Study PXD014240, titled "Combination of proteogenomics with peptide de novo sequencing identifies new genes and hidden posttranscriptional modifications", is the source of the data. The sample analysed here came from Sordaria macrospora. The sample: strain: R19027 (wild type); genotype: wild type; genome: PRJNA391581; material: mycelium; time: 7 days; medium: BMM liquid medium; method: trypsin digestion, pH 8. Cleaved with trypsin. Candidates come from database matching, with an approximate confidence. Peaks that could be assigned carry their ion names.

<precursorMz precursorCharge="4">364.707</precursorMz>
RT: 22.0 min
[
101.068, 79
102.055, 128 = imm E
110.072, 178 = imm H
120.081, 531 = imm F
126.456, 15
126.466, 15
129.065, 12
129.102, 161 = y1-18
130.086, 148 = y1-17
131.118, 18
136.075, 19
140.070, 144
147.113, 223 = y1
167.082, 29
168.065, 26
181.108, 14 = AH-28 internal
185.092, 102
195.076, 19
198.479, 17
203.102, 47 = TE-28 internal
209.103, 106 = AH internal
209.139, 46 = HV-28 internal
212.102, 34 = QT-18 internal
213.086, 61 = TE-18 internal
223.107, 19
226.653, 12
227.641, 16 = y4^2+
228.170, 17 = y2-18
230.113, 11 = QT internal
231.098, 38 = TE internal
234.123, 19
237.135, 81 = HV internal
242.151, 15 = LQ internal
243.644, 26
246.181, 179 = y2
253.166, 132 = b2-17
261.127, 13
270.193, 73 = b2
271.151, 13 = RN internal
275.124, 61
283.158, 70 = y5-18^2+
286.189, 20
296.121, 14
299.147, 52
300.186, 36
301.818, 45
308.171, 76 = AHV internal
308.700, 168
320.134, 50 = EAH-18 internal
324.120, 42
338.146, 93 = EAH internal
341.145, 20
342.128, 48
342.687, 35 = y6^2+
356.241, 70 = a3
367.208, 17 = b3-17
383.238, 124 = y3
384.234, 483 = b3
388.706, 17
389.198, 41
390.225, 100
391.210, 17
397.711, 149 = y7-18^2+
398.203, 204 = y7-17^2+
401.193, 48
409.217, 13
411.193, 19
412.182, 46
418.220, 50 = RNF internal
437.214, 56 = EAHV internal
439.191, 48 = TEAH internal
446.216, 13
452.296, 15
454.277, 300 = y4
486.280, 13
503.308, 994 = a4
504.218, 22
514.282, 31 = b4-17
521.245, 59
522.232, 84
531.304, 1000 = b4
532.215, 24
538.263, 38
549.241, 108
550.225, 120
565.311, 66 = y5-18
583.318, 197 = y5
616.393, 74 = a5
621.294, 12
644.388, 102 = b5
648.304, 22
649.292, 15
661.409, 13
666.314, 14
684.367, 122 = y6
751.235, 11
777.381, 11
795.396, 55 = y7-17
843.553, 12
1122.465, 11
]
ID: IRNFLQTEAHVK (prob. 99%)
Elemental formula: C65H106N20O18
Theoretical neutral mass: 1454.7994 Da
Share of listed intensity explained: 77%
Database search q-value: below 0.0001
Protein's organism: Sordaria macrospora